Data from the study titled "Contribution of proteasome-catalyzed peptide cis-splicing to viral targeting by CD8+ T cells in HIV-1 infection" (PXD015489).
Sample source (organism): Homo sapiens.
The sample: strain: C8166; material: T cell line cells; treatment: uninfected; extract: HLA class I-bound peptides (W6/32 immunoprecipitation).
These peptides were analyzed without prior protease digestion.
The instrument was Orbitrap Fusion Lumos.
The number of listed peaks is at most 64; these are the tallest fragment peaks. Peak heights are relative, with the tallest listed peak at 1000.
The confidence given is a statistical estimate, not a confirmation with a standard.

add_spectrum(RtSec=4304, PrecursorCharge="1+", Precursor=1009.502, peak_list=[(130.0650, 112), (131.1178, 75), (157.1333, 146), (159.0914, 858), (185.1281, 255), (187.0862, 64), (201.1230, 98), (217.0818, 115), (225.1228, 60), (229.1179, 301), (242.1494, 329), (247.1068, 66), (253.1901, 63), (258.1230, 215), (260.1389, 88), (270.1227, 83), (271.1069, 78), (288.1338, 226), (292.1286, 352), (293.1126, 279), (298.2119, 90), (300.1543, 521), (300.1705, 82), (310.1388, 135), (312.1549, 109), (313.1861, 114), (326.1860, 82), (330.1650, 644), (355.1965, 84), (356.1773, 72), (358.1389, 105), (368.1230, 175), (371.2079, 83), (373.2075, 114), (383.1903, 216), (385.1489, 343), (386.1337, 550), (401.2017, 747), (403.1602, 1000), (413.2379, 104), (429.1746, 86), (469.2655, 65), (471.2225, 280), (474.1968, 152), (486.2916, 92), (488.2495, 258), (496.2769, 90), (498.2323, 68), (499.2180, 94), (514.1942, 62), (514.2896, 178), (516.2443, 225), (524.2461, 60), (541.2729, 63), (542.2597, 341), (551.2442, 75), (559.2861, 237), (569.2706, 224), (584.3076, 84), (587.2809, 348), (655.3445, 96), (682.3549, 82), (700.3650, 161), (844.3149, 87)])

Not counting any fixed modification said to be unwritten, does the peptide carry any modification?
No, none.

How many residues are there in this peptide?
8 residues.

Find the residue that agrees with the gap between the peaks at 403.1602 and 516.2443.
The residue mass of leucine or isoleucine (L/I) is 113.0841, which matches the gap of 113.0841.

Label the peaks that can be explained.
y2 +QY at 310.1388, b2 +WT at 288.1338, b3 +D at 403.1602, b4 +L at 516.2443, b5 +A at 587.2809, b6 +L at 700.3650, y2-H2O at 292.1286, b4-H2O at 498.2323, b5-H2O at 569.2706, b6-H2O at 682.3549, a2 at 260.1389, a4 at 488.2495, a5 at 559.2861, internal-LAL at 298.2119, internal-DLA at 300.1543, internal-TDL-H2O at 312.1549, internal-ALQ at 313.1861, internal-TDL at 330.1650, internal-TDLA at 401.2017, internal-DLAL at 413.2379, imm. W at 159.0914

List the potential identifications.
WTDLALQY, secure, 99%

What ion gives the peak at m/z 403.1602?
m/z 403.1602 is b3: the first 3 residues (WTD), charge 1+.

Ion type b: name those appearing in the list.
b2, b3, b4, b5 and b6.

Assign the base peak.
The signal at m/z 403.1602 is annotated b3: the first 3 residues (WTD), charge 1+.